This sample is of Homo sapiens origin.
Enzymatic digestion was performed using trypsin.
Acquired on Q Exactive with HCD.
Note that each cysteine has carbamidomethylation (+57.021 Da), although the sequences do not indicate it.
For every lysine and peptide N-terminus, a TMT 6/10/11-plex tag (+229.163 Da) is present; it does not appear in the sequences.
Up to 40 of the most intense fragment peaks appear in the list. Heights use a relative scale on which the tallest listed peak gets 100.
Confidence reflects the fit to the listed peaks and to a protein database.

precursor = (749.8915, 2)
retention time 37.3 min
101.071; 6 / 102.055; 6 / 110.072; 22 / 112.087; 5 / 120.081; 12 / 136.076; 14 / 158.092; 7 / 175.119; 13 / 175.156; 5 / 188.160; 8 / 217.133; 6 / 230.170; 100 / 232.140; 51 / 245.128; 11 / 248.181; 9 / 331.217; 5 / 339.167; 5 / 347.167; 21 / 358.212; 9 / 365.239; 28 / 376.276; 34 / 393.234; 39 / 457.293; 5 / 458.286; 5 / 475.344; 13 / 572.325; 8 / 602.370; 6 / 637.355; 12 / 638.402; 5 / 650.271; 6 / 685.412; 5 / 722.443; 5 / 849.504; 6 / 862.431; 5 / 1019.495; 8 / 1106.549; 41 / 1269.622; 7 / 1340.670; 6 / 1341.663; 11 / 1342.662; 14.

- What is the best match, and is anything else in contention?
  YPFIVTSDDGR
Probability: 0.99
Other possibilities: none in contention

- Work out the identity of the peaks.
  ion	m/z
immonium R-NH3	112.087
immonium F	120.081
immonium Y	136.076
y1-NH3	158.092
y1	175.119
int(PF-CO)	217.133
whole tag	230.170
y2	232.140
int(PF)	245.128
y3	347.167
int(PFI)	358.212
a1	365.239
b1	393.234
b3	637.355
y6	650.271
b5	849.504
y8	862.431
y10	1106.549

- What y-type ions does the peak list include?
  y1, y2, y3, y6, y8 and y10.